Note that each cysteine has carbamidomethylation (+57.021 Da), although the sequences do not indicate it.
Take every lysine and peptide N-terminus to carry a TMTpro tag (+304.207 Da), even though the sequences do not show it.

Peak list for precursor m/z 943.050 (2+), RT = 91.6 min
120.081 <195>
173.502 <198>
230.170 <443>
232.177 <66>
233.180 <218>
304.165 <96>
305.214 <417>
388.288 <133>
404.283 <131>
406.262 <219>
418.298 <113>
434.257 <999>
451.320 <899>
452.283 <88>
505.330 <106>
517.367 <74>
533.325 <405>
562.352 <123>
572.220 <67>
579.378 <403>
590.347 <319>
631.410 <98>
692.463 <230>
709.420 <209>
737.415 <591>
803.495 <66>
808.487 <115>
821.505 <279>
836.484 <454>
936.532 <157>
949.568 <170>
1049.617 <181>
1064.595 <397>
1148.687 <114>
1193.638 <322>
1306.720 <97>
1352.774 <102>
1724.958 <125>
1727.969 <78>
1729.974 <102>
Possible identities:
1. EVGFVLDEIQK, 99%
PTMs: only the fixed ones
Chemical formula: C74[13C]14H143N15[15N]4O25
Theoretical neutral mass: 1884.0854 Da
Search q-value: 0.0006
Observed mass: 1884.085 Da
Explained peaks:
* 451.320 = y(1)+
* 579.378 = y(2)+
* 692.463 = y(3)+
* 821.505 = y(4)+
* 936.532 = y(5)+
* 1049.617 = y(6)+
* 1148.687 = y(7)+
* 1352.774 = y(9)+
* 434.257 = b(1)+
* 533.325 = b(2)+
* 590.347 = b(3)+
* 737.415 = b(4)+
* 836.484 = b(5)+
* 949.568 = b(6)+
* 1064.595 = b(7)+
* 1193.638 = b(8)+
* 1306.720 = b(9)+
* 803.495 = y(4)-H2O+
* 406.262 = a(1)+
* 505.330 = a(2)+
* 562.352 = a(3)+
* 709.420 = a(4)+
* 808.487 = a(5)+
* 304.165 = int. VGF
* 120.081 = immonium F
* 305.214 = cleaved tag

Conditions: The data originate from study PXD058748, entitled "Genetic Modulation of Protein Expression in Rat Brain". The sample is from Rattus norvegicus. Recorded for this sample: material: whole brain. The protease used was trypsin. MS/MS on Orbitrap Fusion, fragmentation by HCD.